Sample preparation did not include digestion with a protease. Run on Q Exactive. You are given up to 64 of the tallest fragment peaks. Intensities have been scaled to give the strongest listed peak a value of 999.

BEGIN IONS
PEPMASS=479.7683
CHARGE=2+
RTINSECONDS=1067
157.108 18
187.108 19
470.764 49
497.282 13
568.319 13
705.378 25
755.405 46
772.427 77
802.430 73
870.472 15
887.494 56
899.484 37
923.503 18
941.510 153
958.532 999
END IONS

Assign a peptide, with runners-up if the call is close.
{"RPHAPGRPA": "high, 95%", "RPAHRPGPA": "very low, 5%"}
More than one sequence is compatible with the scan.

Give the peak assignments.
precursor 958.53
b7 772.43
y8 802.43
precursor-H2O 2+ 470.76
b7-NH3 755.41
y7 705.38
y2 187.11
y5 497.28
y6 568.32

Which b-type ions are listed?
b7.